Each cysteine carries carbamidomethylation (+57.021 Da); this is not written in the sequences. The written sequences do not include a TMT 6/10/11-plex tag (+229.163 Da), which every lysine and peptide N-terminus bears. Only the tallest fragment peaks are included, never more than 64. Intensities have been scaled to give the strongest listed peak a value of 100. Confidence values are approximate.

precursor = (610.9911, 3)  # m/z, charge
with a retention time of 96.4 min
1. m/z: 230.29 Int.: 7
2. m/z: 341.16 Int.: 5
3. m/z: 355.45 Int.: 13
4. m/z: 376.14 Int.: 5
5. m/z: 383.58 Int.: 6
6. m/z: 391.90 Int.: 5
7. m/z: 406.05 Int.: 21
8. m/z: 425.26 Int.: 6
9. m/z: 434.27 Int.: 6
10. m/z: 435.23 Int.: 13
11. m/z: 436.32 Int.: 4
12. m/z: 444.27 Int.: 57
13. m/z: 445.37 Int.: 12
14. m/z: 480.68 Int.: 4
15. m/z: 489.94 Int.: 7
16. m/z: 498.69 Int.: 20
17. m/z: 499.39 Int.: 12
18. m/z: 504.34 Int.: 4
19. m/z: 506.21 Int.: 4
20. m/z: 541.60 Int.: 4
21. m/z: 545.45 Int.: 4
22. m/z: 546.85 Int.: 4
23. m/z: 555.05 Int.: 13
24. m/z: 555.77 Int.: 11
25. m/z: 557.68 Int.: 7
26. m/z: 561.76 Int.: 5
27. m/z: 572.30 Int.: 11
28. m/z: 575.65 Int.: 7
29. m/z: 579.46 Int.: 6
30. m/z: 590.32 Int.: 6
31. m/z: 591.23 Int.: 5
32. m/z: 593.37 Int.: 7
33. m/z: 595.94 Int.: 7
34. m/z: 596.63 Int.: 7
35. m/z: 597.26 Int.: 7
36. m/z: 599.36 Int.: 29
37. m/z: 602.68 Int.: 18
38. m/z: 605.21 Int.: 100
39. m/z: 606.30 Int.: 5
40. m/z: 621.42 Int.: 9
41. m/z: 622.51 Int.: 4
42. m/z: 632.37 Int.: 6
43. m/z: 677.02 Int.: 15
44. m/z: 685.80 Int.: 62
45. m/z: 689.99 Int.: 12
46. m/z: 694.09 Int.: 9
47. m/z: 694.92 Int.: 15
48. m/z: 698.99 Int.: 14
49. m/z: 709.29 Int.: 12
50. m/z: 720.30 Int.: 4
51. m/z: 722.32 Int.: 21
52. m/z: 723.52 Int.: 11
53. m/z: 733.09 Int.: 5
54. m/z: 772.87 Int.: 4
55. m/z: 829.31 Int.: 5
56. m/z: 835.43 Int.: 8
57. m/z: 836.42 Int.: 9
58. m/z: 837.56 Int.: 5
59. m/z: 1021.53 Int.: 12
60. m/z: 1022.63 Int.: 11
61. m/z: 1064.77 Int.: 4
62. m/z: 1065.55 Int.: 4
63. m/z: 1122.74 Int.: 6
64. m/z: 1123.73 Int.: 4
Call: VDQHTGELTADFLR
Match probability: 99%
Mass error: +2.2 ppm; Cleavages seen: 8 of 13; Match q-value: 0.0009; Protein match: Ubiquitin-activating enzyme E1 1 (PAPYR_7259, A0ABQ8UDI7); Residues: 110-123; Organism: Paratrimastix pyriformis
Matched peaks: 605.21 (precursor-H2O^3); 685.80 (y12-H2O^2 or y12-NH3^2); 444.27 (b2); 722.32 (y6); 498.69 (b7^2); 698.99 (b11^2); 355.45 (b4^2); 435.23 (y3); 1021.53 (y9); 689.99 (b11-H2O^2); 445.37 (b2 M+1); 709.29 (b4); 723.52 (y6 M+1); 572.30 (b3); 555.77 (b8^2); 621.42 (y5 or y11-H2O^2); 835.43 (y7); 434.27 (b6^2); 561.76 (y10^2); 436.32 (y3 M+1)

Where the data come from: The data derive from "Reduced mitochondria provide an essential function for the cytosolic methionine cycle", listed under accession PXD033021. The biological material was derived from Paratrimastix pyriformis. The sample: material: cells; tmt channels: differential centrifugation subcellular fractions (LOPIT). Cleavage enzyme: trypsin. The measurements used Orbitrap Fusion as the mass spectrometer and CID for fragmentation. The fragment scans are low resolution (about ±0.5 m/z).